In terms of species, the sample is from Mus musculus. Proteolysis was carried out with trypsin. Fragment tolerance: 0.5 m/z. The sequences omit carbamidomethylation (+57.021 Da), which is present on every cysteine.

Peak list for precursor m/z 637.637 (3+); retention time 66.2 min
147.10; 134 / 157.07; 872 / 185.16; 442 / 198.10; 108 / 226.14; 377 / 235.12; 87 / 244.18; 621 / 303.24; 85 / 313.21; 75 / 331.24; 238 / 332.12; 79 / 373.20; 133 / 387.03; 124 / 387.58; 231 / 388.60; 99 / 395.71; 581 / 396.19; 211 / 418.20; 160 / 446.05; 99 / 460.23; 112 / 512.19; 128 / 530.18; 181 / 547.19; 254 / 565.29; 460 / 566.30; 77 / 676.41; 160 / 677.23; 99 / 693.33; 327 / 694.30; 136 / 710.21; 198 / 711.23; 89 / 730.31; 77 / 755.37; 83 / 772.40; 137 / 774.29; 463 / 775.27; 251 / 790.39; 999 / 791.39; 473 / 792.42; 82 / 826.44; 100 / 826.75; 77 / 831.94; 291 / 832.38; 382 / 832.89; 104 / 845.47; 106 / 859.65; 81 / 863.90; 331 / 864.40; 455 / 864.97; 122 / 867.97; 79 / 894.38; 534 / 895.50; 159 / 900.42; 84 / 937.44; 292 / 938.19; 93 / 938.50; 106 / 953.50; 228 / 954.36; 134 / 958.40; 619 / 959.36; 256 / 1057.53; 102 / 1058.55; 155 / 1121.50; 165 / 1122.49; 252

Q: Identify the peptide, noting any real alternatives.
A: LAPRM(ox)EEDYPQFSSPK (0.99)

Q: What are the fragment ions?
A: 147.10 = y1, 244.18 = y2, 331.24 = y3, 418.20 = y4, 565.29 = y5, 693.33 = y6, 790.39 = y7, 395.71 = y7++, 953.50 = y8, 863.90 = y14++, 185.16 = b2, 958.40 = b8, 1121.50 = b9, 226.14 = y2-H2O, 313.21 = y3-H2O, 772.40 = y7-H2O, 157.07 = a2, 566.30 = y5 isotope, 694.30 = y6 isotope, 791.39 = y7 isotope, 954.36 = y8 isotope, 959.36 = b8 isotope

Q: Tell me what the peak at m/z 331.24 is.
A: It is y3 at m/z 331.24: the last 3 residues (SPK), charge 1+.